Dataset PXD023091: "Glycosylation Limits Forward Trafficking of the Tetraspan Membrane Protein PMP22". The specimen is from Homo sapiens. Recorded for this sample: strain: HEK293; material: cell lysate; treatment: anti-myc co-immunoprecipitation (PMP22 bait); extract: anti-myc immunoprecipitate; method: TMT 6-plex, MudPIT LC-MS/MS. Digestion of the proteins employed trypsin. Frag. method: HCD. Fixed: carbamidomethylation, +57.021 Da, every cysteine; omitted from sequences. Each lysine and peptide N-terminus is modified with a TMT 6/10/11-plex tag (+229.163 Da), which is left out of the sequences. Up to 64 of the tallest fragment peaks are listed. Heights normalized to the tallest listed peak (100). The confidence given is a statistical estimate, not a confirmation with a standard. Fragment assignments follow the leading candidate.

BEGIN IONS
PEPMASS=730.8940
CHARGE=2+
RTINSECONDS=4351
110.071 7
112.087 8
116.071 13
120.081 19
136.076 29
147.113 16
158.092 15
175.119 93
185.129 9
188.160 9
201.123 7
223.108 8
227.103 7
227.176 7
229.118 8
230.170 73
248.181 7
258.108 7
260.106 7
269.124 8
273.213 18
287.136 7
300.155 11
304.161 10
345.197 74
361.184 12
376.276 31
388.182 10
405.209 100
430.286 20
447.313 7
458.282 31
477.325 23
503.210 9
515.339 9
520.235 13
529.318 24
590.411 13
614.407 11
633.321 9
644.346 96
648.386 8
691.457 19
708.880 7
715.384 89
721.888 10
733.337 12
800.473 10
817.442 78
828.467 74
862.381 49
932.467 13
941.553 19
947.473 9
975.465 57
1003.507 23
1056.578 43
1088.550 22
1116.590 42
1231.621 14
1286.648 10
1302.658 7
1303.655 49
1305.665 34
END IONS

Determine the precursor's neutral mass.
1459.773 Da, found by subtracting 1.00728 from the m/z and multiplying the difference by 2.

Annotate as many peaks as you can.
[(112.09, "Imm-R-NH3"), (158.09, "y1-NH3"), (175.12, "y1"), (185.13, "int. LA"), (201.12, "int. LD-CO"), (227.18, "int. LL"), (229.12, "int. LD"), (230.17, "intact tag"), (258.11, "int. ADA"), (287.14, "y2-NH3"), (300.16, "int. LAD"), (304.16, "y2"), (345.20, "b1"), (388.18, "y3-NH3"), (405.21, "y3"), (430.29, "a2"), (458.28, "b2"), (503.21, "y4-NH3"), (520.24, "y4"), (529.32, "b3"), (633.32, "y5"), (644.35, "b4"), (715.38, "b5"), (721.89, "prec-H2O++"), (800.47, "a6"), (817.44, "y7"), (828.47, "b6"), (932.47, "y8"), (941.55, "b7"), (1003.51, "y9"), (1056.58, "b8"), (1116.59, "y10")]

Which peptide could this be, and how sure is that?
DLADALLDTER [very strong, 99%]

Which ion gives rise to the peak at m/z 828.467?
The ion b6 gives the peak at m/z 828.467; it corresponds to the first 6 residues (DLADAL), charge 1+.

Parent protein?
Autophagy-related protein 2 homolog A (ATG2A, Q2TAZ0), residues 1282 to 1292.